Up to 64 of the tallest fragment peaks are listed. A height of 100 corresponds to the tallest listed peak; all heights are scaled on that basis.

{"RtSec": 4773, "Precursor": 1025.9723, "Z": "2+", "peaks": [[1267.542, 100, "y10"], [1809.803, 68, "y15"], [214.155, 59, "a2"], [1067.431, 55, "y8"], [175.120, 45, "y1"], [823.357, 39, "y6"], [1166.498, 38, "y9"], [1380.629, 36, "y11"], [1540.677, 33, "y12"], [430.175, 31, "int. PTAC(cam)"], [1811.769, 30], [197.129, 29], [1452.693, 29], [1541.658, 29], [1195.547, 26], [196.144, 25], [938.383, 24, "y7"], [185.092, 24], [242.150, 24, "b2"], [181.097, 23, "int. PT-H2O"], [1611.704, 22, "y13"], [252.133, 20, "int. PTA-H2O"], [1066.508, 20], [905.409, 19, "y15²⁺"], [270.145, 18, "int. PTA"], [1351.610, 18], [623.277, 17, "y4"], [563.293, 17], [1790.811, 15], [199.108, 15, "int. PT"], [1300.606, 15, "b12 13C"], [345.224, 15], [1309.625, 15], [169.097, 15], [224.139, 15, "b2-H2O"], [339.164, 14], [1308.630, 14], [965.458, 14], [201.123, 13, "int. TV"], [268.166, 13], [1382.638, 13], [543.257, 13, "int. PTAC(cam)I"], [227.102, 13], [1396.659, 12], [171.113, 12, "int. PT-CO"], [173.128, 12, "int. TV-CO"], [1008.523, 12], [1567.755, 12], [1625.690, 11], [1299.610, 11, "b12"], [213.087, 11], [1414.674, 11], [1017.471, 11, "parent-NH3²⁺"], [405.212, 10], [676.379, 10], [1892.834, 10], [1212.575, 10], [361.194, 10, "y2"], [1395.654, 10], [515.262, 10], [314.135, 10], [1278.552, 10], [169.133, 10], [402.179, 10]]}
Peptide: QIPTAC(cam)ITVEDAEMMWR
Certainty: very strong, 99%
Theoretical neutral mass: 2049.9322 Da | Intensity explained: 59% | Cleavages seen: 13 of 16 | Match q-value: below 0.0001 | Source protein: Carboxypeptidase Q (DPMN_095497, A0A9D4R4J0) | Location: 218-234 | Taxon: Dreissena polymorpha | Stretches of unproven order: Q1-I2, P3-T4

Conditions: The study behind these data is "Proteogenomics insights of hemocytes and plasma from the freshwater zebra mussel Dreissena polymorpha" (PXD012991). The sample material stems from Dreissena polymorpha. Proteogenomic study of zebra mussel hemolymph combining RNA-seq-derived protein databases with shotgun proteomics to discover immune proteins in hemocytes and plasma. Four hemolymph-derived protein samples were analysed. Proteolysis was carried out with trypsin. Instrument of acquisition: Q Exactive.